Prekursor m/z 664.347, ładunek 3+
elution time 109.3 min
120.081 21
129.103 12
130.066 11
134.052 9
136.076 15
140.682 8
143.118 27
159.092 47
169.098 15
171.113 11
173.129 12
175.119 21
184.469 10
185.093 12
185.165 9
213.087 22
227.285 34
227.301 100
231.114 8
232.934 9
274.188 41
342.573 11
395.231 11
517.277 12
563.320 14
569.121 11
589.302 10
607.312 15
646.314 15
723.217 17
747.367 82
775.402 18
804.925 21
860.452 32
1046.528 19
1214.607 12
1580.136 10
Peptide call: GLPDPPSLPAWLTEQDVR, secure
Mods: none; Elemental formula: C90H139N23O28; Explained intensity: 56%; Cleavages seen: 10 of 17; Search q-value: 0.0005; Neutral mass: 1990.019 Da; Residues whose order the peaks leave open: G1-L2, P3-D4, P5-L8, P9-A10, Q15-D16
What each peak is: 143.118 (a(2)), 159.092 (Imm-W), 169.098 (PA internal), 171.113 (b(2)), 175.119 (y(1)), 185.093 (PS internal), 213.087 (PD internal), 274.188 (y(2)), 395.231 (PPSL internal), 517.277 (y(4)), 563.320 (PPSLPA internal), 607.312 (PDPPSL internal), 646.314 (y(5)), 747.367 (y(6)), 804.925 (y(14)(2+)), 860.452 (y(7)), 1046.528 (y(8)), 1214.607 (y(10))

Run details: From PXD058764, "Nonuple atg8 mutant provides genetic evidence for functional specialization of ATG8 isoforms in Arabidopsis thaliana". The sample material stems from Arabidopsis thaliana. Sample conditions: strain: Col-0; material: seedlings, 7-day-old; extract: streptavidin pull-down of biotinylated proteins, on-bead trypsin digest. The digestion used trypsin. MS instrument: Orbitrap Exploris 480 | fragmentation: HCD.